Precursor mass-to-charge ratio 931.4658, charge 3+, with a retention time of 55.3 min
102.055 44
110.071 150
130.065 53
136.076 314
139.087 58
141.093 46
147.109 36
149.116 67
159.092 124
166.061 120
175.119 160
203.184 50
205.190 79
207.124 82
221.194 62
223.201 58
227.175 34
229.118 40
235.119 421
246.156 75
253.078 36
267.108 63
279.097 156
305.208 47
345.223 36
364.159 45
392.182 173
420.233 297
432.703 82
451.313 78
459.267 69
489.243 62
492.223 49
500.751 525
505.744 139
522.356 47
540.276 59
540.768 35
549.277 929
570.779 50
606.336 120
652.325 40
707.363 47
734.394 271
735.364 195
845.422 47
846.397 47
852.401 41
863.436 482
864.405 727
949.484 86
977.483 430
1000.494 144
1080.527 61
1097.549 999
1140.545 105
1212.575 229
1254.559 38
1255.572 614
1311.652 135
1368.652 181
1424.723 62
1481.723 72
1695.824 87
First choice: [iTRAQ8plex]-DEWELYDLLVDPHEQFNVAR
Certainty: 0.99
Alternatives: none
Mods: an iTRAQ 8-plex tag on the N-terminus | Molecular formula: C120[13C]7H186N31[15N]O39 | Source protein: Sulfatase N-terminal domain-containing protein (C7M84_000179, A0A423TX87) | Location: 487-506 | Species: Penaeus vannamei | Precursor neutral mass: 2791.376 Da
Assigned peaks: y9 (1097.549); b2 (549.277); b4 (864.405); b7 (1255.572); y8^2 (500.751); y7 (863.436); b5 (977.483); int. PH (235.119); imm Y (136.076); b1 (420.233); y6 (734.394); y10 (1212.575); b3 (735.364); b8 (1368.652); int. LYD (392.182); y1 (175.119); int. YD (279.097); imm H (110.071); y8 (1000.494); y11 (1311.652); imm W (159.092); y5 (606.336); b6 (1140.545); b11 (1695.824); int. PH-CO (207.124); y2 (246.156); b9 (1481.723); y4 (459.267); int. HE (267.108); y12 (1424.723); int. QFNV (489.243); y9-NH3 (1080.527); y9-H2O^2 (540.276); int. PHEQ (492.223); b4-H2O (846.397); y7-H2O (845.422); a3 (707.363); int. PHE (364.159); imm E (102.055); int. DL (229.118); y3 (345.223); y9-NH3^2 (540.768); int. LL (227.175)

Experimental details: Sample from Penaeus vannamei. Sample details: material: hepatopancreas; treatment: white spot syndrome virus infection; time: 12 h post infection. Protein digestion was performed with trypsin. Analysis was carried out on Q Exactive HF.